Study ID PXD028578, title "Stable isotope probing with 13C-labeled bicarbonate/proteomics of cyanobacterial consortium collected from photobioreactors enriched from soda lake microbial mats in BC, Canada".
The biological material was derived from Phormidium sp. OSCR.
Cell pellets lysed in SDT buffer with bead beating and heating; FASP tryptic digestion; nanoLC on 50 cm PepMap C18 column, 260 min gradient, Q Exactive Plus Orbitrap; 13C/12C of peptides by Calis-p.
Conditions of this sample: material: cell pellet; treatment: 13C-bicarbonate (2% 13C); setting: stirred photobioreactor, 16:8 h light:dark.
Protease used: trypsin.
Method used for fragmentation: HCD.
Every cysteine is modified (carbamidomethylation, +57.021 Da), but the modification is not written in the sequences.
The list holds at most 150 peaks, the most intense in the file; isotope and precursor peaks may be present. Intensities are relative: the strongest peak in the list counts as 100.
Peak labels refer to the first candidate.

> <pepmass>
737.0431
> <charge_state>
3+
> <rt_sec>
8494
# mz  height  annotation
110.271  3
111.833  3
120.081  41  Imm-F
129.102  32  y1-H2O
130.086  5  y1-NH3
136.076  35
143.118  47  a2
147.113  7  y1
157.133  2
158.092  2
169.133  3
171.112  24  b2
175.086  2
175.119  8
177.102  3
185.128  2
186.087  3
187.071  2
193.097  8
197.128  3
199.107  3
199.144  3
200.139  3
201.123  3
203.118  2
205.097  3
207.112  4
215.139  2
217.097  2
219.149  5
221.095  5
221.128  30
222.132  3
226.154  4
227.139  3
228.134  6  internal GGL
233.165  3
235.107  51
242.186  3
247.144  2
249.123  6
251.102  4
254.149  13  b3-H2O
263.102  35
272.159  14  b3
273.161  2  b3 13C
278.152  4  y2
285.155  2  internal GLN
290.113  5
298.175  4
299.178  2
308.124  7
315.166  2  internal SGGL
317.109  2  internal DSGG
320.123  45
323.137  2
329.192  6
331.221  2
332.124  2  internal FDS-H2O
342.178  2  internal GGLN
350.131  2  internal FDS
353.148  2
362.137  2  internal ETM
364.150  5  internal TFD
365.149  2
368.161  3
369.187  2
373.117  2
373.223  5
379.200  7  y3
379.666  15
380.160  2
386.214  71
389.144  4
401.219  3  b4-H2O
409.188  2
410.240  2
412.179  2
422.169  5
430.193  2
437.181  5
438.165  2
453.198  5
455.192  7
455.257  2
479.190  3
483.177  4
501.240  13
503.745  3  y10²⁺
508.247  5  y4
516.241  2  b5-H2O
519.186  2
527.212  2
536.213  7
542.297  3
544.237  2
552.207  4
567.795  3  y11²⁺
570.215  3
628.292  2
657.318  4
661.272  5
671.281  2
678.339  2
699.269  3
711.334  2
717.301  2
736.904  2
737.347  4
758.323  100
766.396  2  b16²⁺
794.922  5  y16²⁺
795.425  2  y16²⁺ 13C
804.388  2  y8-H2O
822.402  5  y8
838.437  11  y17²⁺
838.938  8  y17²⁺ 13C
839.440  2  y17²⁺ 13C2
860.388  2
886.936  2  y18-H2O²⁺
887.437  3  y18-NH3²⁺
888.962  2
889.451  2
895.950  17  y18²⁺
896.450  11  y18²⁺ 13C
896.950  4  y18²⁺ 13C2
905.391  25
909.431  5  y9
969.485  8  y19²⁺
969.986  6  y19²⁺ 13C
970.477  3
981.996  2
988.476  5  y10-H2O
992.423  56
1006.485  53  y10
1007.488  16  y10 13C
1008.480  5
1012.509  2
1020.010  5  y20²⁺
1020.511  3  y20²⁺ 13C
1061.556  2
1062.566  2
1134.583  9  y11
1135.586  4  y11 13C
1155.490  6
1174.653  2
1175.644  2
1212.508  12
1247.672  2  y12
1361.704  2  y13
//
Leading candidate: GLTFDSGGLNLKPSGSGIETMK (99%)
PTMs: none | Formula: C95H157N25O33S | Theoretical neutral mass: 2208.1096 Da | Precursor mass error: -1.0 ppm | Intensity explained: 36% | Bond coverage: 16 of 21 | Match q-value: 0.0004 | Neutral mass: 2208.107 Da | Order taken from the database: G1-L2, G7-L9, G15-S16, G17-I18
Probably co-isolated: DFGYSFPCDGPGR, charge 2, m/z 737.81; its peaks: y1 175.119, b2 263.102, b3 320.123, y3 329.192, y4 386.214, y5 501.240, b5 570.215, y6 661.272, y7 758.323, y8 905.391, y9 992.423, y10 1155.490, y11 1212.508